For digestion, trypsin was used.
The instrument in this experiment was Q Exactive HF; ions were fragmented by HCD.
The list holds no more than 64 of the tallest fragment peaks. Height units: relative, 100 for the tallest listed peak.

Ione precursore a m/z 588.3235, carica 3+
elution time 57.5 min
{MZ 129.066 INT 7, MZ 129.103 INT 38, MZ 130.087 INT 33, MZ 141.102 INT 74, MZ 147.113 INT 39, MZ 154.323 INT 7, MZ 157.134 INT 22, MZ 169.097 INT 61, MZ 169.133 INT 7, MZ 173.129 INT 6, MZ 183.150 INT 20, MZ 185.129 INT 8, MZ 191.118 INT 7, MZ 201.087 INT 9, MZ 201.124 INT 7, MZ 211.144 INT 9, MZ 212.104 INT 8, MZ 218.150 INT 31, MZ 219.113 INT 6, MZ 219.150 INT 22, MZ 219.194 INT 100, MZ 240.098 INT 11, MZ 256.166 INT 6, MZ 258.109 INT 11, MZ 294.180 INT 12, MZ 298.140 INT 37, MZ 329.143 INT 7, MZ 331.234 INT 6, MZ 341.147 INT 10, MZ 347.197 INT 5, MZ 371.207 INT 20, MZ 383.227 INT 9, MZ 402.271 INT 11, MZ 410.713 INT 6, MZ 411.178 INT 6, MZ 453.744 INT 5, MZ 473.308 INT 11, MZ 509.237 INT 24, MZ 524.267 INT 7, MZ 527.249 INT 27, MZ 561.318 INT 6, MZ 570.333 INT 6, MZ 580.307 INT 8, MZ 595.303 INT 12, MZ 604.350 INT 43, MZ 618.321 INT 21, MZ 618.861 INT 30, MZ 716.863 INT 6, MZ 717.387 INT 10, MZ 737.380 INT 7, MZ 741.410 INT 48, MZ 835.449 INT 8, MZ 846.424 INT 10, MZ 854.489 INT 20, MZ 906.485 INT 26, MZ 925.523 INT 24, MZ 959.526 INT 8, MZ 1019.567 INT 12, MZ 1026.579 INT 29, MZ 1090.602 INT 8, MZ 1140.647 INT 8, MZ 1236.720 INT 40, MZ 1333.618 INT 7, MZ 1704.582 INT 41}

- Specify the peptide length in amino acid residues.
  The peptide has 17 residues.

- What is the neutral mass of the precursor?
  1761.949 Da, which is the difference m/z − 1.00728 multiplied by 3.

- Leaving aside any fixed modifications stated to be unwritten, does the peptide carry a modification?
  No reportable modification.

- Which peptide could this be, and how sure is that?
  PAEQTPLTALHMAALAK
Estimated confidence: 99%
Could also be: none in contention

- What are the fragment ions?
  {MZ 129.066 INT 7 none, MZ 129.103 INT 38 y1-18, MZ 130.087 INT 33 y1-17, MZ 141.102 INT 74 a2, MZ 147.113 INT 39 y1, MZ 154.323 INT 7 none, MZ 157.134 INT 22 int(AL-28), MZ 169.097 INT 61 b2, MZ 169.133 INT 7 none, MZ 173.129 INT 6 none, MZ 183.150 INT 20 int(PL-28), MZ 185.129 INT 8 int(AL), MZ 191.118 INT 7 none, MZ 201.087 INT 9 int(AE), MZ 201.124 INT 7 y2-17, MZ 211.144 INT 9 int(PL), MZ 212.104 INT 8 none, MZ 218.150 INT 31 y2, MZ 219.113 INT 6 none, MZ 219.150 INT 22 none, MZ 219.194 INT 100 none, MZ 240.098 INT 11 int(EQ-18), MZ 256.166 INT 6 int(AAL), MZ 258.109 INT 11 int(EQ), MZ 294.180 INT 12 none, MZ 298.140 INT 37 b3, MZ 329.143 INT 7 int(AEQ), MZ 331.234 INT 6 y3, MZ 341.147 INT 10 none, MZ 347.197 INT 5 none, MZ 371.207 INT 20 y7^2, MZ 383.227 INT 9 int(PLTA), MZ 402.271 INT 11 y4, MZ 410.713 INT 6 none, MZ 411.178 INT 6 int(HMAA), MZ 453.744 INT 5 none, MZ 473.308 INT 11 y5, MZ 509.237 INT 24 b5-18, MZ 524.267 INT 7 none, MZ 527.249 INT 27 b5, MZ 561.318 INT 6 none, MZ 570.333 INT 6 y11^2, MZ 580.307 INT 8 b11^2, MZ 595.303 INT 12 none, MZ 604.350 INT 43 y6, MZ 618.321 INT 21 none, MZ 618.861 INT 30 y12^2, MZ 716.863 INT 6 b14^2, MZ 717.387 INT 10 none, MZ 737.380 INT 7 b7, MZ 741.410 INT 48 y7, MZ 835.449 INT 8 none, MZ 846.424 INT 10 none, MZ 854.489 INT 20 y8, MZ 906.485 INT 26 none, MZ 925.523 INT 24 y9, MZ 959.526 INT 8 none, MZ 1019.567 INT 12 none, MZ 1026.579 INT 29 y10, MZ 1090.602 INT 8 none, MZ 1140.647 INT 8 none, MZ 1236.720 INT 40 y12, MZ 1333.618 INT 7 none, MZ 1704.582 INT 41 none}

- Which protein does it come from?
  Uncharacterized protein, isoform B (CT19744, A0A0B4K6I6), residues 205 to 221 (not unique: other genes encoding it, 2).

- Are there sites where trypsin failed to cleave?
  Missed sites: 0.

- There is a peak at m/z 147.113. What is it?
  m/z 147.113 is identified as y1, representing the last residue (K), charge 1+.

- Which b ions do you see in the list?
  b2, b3, b5, b7, b11 and b14.